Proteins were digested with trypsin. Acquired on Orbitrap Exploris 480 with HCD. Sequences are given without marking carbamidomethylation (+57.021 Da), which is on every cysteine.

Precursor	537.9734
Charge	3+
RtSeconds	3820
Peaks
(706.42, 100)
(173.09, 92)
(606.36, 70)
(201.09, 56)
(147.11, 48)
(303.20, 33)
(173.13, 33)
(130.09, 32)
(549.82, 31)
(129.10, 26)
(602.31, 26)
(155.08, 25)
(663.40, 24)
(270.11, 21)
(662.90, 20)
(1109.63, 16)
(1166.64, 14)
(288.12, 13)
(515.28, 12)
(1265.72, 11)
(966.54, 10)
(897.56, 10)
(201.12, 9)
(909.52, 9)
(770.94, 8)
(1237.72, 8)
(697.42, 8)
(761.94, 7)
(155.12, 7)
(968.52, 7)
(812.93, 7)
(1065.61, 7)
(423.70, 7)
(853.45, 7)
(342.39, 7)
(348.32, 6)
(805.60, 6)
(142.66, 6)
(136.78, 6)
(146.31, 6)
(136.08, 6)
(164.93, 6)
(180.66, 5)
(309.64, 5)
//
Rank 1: AESIIIRVQSPDGVK
How sure: near certain
Could also be: none close
Precursor error: -0.5 ppm
Cleavages seen: 9 of 14
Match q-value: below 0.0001
Measured neutral mass: 1610.898 Da
Interpreted peaks: 129.10 [y1-H2O] | 130.09 [y1-NH3] | 147.11 [y1] | 173.09 [a2] | 173.13 [int(SI-CO)] | 201.09 [b2] | 201.12 [int(SI)] | 270.11 [b3-H2O] | 288.12 [b3] | 303.20 [y3] | 515.28 [y5] | 549.82 [y10²⁺] | 602.31 [y6] | 606.36 [y11²⁺] | 662.90 [y12²⁺] | 663.40 [y12²⁺ iso1] | 706.42 [y13²⁺] | 761.94 [y14-H2O²⁺] | 770.94 [y14²⁺] | 968.52 [y9-NH3]